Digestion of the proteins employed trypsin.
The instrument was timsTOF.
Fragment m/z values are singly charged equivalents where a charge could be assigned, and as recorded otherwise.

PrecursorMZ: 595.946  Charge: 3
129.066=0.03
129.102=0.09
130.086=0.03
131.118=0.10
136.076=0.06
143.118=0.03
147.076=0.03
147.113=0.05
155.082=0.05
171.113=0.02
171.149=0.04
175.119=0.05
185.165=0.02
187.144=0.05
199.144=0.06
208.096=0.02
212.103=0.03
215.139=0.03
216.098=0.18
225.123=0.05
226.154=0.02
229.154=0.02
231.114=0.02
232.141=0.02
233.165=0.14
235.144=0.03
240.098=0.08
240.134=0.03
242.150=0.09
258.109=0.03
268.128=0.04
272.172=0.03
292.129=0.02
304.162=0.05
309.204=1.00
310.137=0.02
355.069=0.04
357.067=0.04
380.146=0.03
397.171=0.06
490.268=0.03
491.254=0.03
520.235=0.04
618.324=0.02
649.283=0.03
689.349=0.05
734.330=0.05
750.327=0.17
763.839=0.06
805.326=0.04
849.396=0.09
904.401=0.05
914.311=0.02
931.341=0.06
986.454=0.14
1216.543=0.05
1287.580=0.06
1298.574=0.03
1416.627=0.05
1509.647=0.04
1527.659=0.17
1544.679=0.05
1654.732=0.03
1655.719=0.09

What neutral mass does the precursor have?
1784.816 Da [(m/z − 1.00728) × 3].

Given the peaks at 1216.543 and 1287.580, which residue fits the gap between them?
Observed difference: 71.037. Matching residue: alanine (A). Residue mass: 71.037.

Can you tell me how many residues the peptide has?
It contains 15 residues.

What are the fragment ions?
- 175.119: y(1)
- 225.123: b(2)-17
- 242.150: b(2)
- 304.162: y(2)
- 520.235: y(4)
- 649.283: y(5)
- 750.327: y(6)
- 763.839: y(13)-18^2+
- 849.396: y(7)
- 986.454: y(8)
- 1216.543: y(10)
- 1287.580: y(11)
- 1416.627: y(12)
- 1527.659: y(13)-17
- 1544.679: y(13)
- 1654.732: y(14)-18
- 1655.719: y(14)-17

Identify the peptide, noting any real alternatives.
LQQEATEHVTESEER
Posterior probability: 0.99

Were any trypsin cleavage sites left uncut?
No, none.

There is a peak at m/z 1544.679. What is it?
m/z 1544.679: y(13), the last 13 residues (QEATEHVTESEER), charge 1+.

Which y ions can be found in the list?
y1, y2, y4, y5, y6, y7, y8, y10, y11, y12 and y13.

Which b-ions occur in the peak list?
b2.